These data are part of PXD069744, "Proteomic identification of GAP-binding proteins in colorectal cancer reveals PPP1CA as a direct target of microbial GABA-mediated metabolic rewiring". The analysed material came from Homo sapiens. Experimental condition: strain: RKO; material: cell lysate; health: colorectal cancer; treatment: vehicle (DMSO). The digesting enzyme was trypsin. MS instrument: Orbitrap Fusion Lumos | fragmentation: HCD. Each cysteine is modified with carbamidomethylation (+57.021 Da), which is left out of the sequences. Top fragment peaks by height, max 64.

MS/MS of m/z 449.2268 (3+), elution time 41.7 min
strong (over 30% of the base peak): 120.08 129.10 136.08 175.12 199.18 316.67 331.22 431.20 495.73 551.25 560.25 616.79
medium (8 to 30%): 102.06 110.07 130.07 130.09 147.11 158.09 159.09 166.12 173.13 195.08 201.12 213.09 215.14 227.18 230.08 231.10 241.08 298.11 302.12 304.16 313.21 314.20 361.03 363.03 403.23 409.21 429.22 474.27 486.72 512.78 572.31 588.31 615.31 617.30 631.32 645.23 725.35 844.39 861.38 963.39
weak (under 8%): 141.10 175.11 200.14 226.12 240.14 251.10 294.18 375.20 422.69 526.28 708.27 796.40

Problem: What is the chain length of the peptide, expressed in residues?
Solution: 11 residues in total.

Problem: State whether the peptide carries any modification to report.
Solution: None.

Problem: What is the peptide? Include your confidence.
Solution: LIEEGGDWDRR - 99%

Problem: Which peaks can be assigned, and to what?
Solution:
102.06: imm(E)
158.09: y(1)-NH3
159.09: imm(W)
166.12: y(2)++
175.12: y(1)
199.18: a(2)
227.18: b(2)
230.08: internal GGD
302.12: internal DW
313.21: y(2)-H2O
314.20: y(2)-NH3
316.67: y(4)++
331.22: y(2)
422.69: y(7)-NH3++
429.22: y(3)-NH3
431.20: y(7)++
486.72: y(8)-H2O++
495.73: y(8)++
551.25: y(9)-H2O++
560.25: y(9)++
615.31: y(4)-NH3
616.79: y(10)++

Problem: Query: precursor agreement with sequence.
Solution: Error +12.1 ppm vs. calculated m/z 449.2214.

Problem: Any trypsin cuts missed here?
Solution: 1 missed: after R10.

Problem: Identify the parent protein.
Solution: 26S proteasome non-ATPase regulatory subunit 6 (PSMD6, Q15008), residues 167 to 177.